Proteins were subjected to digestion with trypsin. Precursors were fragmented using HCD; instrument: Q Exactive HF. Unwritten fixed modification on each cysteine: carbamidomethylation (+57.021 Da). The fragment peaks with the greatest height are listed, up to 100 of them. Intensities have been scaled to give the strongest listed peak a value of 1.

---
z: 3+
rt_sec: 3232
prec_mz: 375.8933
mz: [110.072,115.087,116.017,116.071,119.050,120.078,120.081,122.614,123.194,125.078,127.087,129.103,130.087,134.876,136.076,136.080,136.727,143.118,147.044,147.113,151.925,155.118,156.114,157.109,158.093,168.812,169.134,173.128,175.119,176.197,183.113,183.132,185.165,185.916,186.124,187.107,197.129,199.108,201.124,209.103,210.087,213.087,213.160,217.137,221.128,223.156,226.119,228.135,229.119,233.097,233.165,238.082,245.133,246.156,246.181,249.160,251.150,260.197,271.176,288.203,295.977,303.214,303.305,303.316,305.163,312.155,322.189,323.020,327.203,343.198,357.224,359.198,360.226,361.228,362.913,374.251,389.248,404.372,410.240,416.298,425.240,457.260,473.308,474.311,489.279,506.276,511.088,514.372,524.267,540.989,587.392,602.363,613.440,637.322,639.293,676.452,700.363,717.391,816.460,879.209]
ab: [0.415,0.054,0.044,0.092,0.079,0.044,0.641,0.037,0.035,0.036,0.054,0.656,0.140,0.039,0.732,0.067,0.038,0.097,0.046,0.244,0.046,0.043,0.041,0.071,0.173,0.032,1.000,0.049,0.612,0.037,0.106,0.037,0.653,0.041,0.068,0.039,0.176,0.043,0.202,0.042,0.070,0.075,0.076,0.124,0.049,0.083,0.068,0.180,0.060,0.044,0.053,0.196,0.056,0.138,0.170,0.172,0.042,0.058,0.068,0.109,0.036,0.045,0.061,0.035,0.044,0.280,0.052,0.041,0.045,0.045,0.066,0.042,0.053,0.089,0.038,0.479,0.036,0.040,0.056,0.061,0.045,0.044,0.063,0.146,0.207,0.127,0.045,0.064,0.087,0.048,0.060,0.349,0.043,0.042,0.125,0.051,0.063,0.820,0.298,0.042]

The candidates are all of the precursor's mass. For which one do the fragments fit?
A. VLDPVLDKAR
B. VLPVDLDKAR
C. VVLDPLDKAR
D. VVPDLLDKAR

VLPVDLDKAR (B).

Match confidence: 0.99
Fragment assignments:
- 157.11: y1-H2O
- 158.09: y1-NH3
- 175.12: y1
- 185.17: a2
- 213.16: b2
- 246.16: y2
- 312.16: PVD internal
- 357.22: y3-NH3
- 359.20: y6++
- 374.25: y3
- 425.24: LPVD internal
- 457.26: y8++
- 489.28: y4
- 602.36: y5
- 700.36: y6-NH3
- 717.39: y6
- 816.46: y7